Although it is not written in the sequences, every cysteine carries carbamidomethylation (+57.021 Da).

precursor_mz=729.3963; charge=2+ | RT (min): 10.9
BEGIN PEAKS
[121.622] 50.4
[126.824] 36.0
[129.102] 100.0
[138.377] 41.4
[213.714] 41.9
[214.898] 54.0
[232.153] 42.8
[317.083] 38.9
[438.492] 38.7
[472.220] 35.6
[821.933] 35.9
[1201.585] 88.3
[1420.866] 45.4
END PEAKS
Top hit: KKPEEVVAVEDSK - tentative, 60%
Precursor neutral mass: 1456.778 Da
Annotation: 1201.585 [y11] | 129.102 [y1-18]

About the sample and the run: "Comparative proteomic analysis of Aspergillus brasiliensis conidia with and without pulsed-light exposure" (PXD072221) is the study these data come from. Sample: Aspergillus brasiliensis CBS 101740. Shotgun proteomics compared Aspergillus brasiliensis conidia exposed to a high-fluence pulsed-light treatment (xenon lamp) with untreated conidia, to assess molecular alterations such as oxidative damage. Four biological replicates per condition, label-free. Conditions of this sample: strain: CBS 101740; material: conidia; treatment: pulsed light; dose: 1.24 J/cm2. Protein digestion was performed with trypsin. MS used: Q Exactive HF.